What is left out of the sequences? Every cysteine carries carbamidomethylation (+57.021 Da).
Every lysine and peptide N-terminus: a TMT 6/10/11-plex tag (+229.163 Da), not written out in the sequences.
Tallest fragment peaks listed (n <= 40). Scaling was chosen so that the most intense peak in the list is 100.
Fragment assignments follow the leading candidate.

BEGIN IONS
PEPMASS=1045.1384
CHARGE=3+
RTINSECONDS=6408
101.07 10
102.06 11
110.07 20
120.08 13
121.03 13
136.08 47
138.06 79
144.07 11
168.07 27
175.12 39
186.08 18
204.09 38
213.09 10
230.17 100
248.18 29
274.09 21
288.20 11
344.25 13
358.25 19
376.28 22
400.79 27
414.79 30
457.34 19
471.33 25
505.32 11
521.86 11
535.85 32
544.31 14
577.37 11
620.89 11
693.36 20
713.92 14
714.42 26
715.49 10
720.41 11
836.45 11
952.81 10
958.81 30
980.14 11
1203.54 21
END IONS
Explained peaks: 101.07 [imm Q], 102.06 [imm E], 120.08 [imm F], 175.12 [y1], 230.17 [intact tag], 288.20 [y2], 358.25 [b2^2], 414.79 [b3^2], 471.33 [b4^2], 535.85 [b5^2], 693.36 [y5], 715.49 [b2]
Best hit: KQIIEM[Oxidation]S[Phospho]ADEDAS[Phospho]GSEDEEFIR
Confidence: 35%
Not ruled out: KQIIEM[Oxidation]S[Phospho]ADEDASGS[Phospho]EDEEFIR [30%]; KQIIEM[Oxidation]SADEDAS[Phospho]GS[Phospho]EDEEFIR [25%]
Organism: Mus musculus
Observed mass: 3132.393 Da

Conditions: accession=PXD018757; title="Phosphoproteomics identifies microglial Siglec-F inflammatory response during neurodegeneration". Organism: Mus musculus. The sample: method: TMT labelled, phosphopeptide enrichment, LC-MS/MS. Proteolysis: trypsin. Which fragmentation method? HCD.